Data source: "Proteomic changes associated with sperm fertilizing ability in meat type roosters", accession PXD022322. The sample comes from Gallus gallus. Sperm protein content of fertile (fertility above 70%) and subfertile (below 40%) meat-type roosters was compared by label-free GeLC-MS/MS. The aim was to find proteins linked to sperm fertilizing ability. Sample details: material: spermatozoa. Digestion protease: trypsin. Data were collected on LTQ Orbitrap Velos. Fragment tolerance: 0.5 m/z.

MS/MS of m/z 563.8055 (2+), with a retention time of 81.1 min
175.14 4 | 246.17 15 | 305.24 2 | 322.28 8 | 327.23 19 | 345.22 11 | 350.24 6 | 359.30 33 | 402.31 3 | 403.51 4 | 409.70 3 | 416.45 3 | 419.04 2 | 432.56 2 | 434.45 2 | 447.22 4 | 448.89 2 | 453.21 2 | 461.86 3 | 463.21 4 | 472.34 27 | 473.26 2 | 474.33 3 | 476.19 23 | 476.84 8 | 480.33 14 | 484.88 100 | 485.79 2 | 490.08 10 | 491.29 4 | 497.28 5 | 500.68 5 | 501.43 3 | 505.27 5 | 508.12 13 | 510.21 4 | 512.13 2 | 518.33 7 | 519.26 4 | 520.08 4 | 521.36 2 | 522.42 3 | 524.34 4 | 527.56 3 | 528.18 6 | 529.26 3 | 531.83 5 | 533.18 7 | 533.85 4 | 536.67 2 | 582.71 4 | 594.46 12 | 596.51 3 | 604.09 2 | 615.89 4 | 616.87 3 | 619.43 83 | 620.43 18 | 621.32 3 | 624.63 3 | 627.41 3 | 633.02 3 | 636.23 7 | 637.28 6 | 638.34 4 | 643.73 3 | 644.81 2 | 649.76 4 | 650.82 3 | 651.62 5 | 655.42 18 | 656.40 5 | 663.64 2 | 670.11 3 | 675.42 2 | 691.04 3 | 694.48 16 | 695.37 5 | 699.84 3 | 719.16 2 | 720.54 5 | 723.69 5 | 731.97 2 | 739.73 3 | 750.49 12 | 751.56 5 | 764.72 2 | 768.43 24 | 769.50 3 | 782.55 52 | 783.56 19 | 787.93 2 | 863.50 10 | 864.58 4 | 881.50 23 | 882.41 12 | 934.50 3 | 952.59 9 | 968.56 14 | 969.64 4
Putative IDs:
- ASWYFLLAR, near certain
Chemical formula: C56H79N13O12; Error: -0.6 ppm; Intensity explained: 63%; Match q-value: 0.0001; Taxon: Gallus gallus; Observed mass: 1125.596 Da
Assignments:
mz,ion
484.88,y7++
619.43,y5
782.55,y6
359.30,y3
472.34,y4
768.43,b6
881.50,b7
783.56,y6 isotope
327.23,b3-H2O
655.42,b5
620.43,y5 isotope
246.17,y2
968.56,y7
508.12,b4
750.49,b6-H2O
882.41,b7 isotope
345.22,b3
863.50,b7-H2O
952.59,b8
656.40,b5 isotope
751.56,b6-H2O isotope
175.14,y1
969.64,y7 isotope
864.58,b7-H2O isotope
769.50,b6 isotope
934.50,b8-H2O
473.26,y4 isotope